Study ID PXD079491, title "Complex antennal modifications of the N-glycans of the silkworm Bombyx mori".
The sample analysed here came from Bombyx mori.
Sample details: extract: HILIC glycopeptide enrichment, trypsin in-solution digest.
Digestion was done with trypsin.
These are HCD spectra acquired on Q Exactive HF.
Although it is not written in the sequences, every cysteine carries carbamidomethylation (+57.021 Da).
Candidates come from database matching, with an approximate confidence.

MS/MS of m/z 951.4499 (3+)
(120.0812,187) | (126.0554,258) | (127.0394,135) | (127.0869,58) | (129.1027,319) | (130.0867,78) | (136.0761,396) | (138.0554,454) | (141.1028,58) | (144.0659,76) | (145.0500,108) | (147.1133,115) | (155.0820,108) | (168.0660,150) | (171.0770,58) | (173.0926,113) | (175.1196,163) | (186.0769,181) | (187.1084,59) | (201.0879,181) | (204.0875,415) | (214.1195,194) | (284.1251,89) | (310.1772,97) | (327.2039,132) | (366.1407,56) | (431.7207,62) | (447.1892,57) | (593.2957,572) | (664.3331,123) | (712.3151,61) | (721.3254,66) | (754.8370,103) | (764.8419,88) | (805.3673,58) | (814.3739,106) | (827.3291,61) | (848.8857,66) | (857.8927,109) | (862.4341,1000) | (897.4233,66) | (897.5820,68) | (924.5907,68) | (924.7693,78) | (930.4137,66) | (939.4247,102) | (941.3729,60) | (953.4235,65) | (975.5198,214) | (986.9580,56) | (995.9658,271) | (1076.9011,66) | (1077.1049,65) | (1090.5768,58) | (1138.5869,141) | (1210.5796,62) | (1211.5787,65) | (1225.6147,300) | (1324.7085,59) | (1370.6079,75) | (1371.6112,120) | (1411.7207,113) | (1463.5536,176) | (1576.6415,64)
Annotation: 147.1133 is y1, 310.1772 is y2, 593.2957 is y5, 664.3331 is y6, 862.4341 is y8, 431.7207 is y8 2+, 975.5198 is y9, 1138.5869 is y10, 1225.6147 is y11, 1411.7207 is y13, 201.0879 is b2, 712.3151 is b6, 721.3254 is b13 2+, 764.8419 is b14 2+, 814.3739 is b15 2+, 857.8927 is b16 2+, 939.4247 is b17 2+, 995.9658 is b18 2+, 129.1027 is y1-H2O, 130.0867 is y1-NH3, 805.3673 is b15-H2O 2+, 848.8857 is b16-H2O 2+, 930.4137 is b17-H2O 2+, 986.9580 is b18-H2O 2+, 173.0926 is a2, 127.0869 is internal-PG-CO, 155.0820 is internal-PG, 187.1084 is internal-VS, 284.1251 is internal-PGE, 447.1892 is internal-PGEY, 136.0761 is immonium Y
Peptide: AEITCHDNKDGTVSVSYLPTAPGEYK (near certain)
PTMs: only the fixed ones; Molecular formula: C123H190N32O44S; Calculated mass: 2851.3334 Da; Precursor mass error: -2.0 ppm; Bonds covered: 12 of 25; Observed mass: 2851.328 Da; Residues whose order the peaks leave open: A1-E2, I3-H6, D7-V13, P19-T20, P22-E24